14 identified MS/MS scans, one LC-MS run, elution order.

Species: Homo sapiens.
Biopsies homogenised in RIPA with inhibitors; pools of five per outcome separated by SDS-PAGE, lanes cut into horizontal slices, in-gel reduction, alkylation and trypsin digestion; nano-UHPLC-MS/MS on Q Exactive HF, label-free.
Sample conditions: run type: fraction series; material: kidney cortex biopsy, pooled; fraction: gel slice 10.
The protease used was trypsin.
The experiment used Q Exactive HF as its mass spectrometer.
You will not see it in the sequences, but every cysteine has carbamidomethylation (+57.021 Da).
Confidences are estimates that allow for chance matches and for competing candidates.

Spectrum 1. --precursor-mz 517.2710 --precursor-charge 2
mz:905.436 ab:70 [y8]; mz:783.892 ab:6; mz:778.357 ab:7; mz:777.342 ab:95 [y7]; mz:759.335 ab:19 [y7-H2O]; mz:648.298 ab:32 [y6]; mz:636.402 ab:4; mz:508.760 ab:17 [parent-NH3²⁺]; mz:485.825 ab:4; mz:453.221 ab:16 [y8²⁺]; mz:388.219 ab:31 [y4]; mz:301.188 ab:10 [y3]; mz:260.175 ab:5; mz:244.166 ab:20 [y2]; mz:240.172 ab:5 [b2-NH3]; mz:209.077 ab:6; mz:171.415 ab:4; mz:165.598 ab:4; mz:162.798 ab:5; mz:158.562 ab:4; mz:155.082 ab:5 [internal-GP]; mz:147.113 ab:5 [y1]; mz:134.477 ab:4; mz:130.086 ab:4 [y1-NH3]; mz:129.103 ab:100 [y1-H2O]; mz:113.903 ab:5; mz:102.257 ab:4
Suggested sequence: KKEMESGPK, 99%

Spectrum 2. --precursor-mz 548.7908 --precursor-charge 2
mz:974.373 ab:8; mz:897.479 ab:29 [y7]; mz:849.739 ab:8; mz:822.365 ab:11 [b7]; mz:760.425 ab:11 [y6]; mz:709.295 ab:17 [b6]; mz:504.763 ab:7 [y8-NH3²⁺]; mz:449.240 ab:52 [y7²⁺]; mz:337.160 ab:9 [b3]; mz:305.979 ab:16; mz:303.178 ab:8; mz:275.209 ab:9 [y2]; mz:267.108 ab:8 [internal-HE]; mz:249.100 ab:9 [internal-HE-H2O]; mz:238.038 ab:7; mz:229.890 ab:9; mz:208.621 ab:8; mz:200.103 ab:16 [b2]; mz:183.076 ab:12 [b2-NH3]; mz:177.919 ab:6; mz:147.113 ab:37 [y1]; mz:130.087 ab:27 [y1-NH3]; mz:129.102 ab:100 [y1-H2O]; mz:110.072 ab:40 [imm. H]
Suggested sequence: AQHEENIKK, 99%

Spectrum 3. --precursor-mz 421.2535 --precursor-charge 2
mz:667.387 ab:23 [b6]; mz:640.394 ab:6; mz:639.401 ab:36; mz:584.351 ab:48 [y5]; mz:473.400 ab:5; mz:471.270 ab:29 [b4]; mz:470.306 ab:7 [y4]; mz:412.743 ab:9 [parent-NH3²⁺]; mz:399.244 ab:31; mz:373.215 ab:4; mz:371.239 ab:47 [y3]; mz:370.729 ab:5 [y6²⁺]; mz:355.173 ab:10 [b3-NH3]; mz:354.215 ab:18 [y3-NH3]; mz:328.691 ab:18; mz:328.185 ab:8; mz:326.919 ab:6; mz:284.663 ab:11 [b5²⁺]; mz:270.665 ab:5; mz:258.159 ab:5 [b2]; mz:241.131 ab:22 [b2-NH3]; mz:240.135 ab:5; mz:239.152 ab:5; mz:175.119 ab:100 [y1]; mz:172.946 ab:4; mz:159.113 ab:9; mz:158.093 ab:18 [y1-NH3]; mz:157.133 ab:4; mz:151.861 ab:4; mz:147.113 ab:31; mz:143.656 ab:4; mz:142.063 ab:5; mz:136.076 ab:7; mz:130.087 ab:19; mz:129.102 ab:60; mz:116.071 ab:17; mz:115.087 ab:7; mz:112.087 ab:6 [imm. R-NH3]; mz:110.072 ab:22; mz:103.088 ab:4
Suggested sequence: TRNVPVR, 99%

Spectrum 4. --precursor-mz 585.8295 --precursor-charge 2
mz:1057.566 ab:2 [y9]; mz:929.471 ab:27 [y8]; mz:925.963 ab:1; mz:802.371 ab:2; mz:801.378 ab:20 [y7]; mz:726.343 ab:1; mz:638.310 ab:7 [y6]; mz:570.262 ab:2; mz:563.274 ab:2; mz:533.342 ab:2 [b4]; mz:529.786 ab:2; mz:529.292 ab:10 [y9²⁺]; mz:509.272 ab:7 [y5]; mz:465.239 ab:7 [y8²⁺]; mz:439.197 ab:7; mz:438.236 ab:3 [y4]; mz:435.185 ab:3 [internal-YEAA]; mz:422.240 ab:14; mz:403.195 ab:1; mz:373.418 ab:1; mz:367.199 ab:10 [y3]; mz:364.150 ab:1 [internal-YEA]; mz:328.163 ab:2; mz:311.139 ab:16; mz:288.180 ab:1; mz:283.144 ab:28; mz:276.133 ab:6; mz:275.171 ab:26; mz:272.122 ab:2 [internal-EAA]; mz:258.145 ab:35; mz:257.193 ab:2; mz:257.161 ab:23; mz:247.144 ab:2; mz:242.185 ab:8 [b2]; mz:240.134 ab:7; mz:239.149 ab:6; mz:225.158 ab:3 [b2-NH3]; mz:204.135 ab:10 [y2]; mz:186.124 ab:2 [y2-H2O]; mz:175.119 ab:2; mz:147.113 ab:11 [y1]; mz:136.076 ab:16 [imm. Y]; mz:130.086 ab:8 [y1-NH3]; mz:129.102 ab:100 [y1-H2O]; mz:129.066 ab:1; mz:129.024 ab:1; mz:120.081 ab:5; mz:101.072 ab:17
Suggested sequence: LKKYEAAYGK, 99%

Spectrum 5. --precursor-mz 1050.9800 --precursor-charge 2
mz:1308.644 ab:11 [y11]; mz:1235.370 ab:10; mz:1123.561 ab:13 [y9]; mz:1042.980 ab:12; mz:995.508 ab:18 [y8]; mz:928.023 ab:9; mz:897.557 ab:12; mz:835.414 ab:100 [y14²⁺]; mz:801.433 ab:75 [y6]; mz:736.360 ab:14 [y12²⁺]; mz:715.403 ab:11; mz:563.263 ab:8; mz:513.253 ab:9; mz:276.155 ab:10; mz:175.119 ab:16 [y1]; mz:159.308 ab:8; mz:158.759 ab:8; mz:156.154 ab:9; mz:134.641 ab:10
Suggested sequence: NDSDPTYGQQGHPNTWKR, 90%

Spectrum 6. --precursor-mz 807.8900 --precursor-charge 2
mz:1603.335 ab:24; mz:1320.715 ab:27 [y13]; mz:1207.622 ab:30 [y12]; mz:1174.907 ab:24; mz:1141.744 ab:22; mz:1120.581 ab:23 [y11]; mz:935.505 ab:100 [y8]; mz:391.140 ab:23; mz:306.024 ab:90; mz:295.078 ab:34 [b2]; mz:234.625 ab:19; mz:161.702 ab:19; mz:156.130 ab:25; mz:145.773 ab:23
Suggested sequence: M(+15.99)M(+15.99)LSGGAPLSPQTHR, 90%

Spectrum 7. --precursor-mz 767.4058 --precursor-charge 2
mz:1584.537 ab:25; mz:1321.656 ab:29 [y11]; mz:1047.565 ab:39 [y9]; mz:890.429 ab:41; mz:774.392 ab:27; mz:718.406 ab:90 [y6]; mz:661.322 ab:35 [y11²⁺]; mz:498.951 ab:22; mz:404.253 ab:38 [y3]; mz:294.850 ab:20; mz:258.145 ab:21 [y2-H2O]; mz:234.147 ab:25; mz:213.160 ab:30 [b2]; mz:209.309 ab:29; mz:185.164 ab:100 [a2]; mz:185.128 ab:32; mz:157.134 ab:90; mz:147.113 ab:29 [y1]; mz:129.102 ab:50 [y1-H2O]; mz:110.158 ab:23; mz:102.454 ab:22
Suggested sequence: VLNCDTISQVKEK, 90%

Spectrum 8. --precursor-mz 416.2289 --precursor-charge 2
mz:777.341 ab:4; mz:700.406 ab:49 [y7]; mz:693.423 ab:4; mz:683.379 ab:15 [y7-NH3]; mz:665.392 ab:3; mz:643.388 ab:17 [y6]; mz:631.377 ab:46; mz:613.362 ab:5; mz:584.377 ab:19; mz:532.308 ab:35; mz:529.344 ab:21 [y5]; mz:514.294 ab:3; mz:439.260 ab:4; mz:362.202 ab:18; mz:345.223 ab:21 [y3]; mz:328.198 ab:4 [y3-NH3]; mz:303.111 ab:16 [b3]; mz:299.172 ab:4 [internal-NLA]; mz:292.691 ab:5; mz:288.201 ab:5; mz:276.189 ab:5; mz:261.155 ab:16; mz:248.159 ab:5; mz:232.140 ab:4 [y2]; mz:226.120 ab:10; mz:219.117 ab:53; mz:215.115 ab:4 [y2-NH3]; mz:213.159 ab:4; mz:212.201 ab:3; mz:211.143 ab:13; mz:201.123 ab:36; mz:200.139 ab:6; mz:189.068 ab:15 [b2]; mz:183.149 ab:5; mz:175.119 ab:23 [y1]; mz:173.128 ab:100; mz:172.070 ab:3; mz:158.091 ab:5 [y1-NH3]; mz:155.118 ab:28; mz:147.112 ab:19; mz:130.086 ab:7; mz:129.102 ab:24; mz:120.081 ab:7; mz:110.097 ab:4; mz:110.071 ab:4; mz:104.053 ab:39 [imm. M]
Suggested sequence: MGNLALGR, 99%

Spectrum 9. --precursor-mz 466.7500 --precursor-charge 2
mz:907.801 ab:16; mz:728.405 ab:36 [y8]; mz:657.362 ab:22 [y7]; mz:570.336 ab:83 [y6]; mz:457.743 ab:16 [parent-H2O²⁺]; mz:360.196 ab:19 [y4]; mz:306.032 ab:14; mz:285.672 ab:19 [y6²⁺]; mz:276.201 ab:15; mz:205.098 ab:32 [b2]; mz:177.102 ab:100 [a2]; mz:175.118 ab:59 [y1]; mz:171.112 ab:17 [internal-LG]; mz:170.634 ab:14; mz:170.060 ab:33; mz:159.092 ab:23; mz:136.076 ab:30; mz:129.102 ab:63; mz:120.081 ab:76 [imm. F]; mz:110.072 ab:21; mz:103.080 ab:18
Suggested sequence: GFASPLGAGR, 99%

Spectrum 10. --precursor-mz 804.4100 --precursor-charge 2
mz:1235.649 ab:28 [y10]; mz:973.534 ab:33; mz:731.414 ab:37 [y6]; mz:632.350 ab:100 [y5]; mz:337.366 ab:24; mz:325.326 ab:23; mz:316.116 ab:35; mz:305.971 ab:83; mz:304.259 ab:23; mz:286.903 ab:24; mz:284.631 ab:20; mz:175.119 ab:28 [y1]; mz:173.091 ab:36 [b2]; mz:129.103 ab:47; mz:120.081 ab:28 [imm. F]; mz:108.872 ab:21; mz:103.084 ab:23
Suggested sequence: ATAEDFNKVMQVVR, 90%

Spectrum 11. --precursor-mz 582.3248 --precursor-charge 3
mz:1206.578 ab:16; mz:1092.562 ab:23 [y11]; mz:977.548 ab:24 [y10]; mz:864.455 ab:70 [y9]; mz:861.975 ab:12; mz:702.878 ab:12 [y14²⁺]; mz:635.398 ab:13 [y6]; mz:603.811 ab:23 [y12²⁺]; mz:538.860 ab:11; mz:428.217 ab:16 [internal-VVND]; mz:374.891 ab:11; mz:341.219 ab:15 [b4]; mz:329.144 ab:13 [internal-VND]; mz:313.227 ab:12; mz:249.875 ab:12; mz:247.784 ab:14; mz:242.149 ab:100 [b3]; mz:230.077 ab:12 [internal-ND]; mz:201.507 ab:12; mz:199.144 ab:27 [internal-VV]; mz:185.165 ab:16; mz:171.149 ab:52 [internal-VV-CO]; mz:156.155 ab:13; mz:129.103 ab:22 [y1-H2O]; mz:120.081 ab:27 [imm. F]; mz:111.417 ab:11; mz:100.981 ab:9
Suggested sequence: GALVVVNDLGGDFKGVGK, 90%

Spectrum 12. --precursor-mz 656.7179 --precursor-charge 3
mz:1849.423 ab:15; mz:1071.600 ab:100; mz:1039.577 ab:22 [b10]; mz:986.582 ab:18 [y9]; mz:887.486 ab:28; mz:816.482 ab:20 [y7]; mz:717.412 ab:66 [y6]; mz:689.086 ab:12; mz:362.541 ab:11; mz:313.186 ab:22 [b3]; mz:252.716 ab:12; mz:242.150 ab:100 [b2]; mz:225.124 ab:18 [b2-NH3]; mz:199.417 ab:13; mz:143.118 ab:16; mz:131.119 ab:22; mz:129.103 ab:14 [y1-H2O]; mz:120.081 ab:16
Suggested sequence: LQAEKADLLGIVSELQLK, 90%

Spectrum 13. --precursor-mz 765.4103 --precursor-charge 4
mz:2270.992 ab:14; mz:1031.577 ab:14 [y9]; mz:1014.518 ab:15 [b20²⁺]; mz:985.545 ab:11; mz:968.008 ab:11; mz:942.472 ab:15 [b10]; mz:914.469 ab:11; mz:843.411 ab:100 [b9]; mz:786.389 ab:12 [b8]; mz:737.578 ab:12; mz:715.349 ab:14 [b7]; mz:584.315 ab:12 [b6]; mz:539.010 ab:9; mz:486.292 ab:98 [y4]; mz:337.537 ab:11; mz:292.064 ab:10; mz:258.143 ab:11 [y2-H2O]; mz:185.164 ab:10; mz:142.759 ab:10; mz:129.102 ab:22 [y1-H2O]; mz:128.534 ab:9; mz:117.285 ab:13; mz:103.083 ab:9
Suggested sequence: VRGDVGMAGVAIDTVEDTKILFDGIPLEK, 90%

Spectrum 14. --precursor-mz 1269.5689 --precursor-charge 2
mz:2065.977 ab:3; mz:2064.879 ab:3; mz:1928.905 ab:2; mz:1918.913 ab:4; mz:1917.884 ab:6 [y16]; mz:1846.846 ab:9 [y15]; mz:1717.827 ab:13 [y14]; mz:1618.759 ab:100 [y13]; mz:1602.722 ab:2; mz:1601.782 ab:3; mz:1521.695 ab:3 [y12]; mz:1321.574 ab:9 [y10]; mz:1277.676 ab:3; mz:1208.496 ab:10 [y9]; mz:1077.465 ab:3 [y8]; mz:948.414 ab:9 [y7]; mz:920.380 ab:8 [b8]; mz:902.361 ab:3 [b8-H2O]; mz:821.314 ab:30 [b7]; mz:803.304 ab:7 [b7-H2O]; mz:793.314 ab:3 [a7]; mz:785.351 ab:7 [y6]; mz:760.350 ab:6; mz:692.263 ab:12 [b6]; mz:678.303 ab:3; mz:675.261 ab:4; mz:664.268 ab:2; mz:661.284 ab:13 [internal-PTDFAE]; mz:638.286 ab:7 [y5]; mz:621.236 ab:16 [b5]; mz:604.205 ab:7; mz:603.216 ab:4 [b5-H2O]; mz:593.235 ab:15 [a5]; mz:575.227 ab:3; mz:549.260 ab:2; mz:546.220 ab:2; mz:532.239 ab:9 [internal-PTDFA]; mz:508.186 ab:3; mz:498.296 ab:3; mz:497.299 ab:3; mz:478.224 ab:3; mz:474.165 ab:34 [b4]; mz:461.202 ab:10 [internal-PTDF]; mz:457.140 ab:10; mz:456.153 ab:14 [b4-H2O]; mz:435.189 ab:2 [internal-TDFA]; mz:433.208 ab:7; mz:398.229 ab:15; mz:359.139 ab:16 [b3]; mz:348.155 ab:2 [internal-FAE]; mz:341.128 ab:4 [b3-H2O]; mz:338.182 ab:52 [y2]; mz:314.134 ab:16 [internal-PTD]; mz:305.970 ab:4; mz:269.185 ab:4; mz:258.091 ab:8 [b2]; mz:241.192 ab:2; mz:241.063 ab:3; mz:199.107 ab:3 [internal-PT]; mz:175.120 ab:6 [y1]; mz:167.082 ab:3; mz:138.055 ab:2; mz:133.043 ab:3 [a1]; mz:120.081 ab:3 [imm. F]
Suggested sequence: CPTDFAEVPSILMEYFANDYR, 99%